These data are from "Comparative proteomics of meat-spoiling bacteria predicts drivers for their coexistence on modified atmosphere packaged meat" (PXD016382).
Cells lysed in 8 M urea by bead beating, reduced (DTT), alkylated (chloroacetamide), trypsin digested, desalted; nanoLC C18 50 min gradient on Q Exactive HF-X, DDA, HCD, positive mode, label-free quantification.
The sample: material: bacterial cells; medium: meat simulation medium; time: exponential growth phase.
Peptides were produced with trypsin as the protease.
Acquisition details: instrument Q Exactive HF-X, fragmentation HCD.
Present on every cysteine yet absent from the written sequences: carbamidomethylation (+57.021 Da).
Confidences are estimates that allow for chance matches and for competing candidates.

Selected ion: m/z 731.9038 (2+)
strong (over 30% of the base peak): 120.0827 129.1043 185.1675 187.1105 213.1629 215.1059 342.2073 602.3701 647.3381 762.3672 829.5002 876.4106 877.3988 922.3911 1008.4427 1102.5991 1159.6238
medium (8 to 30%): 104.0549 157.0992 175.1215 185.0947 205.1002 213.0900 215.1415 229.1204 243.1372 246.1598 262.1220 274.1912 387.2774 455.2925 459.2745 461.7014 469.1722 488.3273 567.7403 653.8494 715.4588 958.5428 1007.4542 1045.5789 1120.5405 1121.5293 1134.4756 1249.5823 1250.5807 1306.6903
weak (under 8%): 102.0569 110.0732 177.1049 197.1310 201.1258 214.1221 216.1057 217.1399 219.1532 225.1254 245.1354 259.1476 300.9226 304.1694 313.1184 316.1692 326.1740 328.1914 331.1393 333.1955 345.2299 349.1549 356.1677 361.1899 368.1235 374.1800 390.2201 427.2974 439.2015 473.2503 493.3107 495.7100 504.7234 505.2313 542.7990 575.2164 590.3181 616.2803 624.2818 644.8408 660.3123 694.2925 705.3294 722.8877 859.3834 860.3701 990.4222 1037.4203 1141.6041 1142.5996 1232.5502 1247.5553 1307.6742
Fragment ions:
| m/z | ion |
|---|---|
| 102.0569 | Imm-E |
| 120.0827 | Imm-F |
| 129.1043 | a2 |
| 157.0992 | b2 |
| 175.1215 | y1 |
| 262.1220 | FGG internal |
| 274.1912 | y2 |
| 304.1694 | b3 |
| 333.1955 | a4 |
| 349.1549 | FGGS internal |
| 361.1899 | b4 |
| 387.2774 | y3 |
| 488.3273 | y4 |
| 542.7990 | y10-H2O++ |
| 602.3701 | y5 |
| 616.2803 | b7-H2O |
| 644.8408 | y12-H2O++ |
| 653.8494 | y12++ |
| 715.4588 | y6 |
| 722.8877 | parent-H2O++ |
| 829.5002 | y7 |
| 958.5428 | y8 |
| 1045.5789 | y9 |
| 1102.5991 | y10 |
| 1141.6041 | y11-H2O |
| 1142.5996 | y11-NH3 |
| 1159.6238 | y11 |
| 1306.6903 | y12 |
Ranking:
#1 GVFGGSENINTIVR (prob. 0.90)
Modifications: none; Molecular formula: C63H103N19O21; Calculated mass: 1461.7576 Da; Precursor error: +24.2 ppm; Matched intensity: 33%; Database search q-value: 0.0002; Protein: Glycine/betaine ABC transporter (opuAC, A0A1D2K3G7); Protein positions: 115-128; Taxon: Brochothrix thermosphacta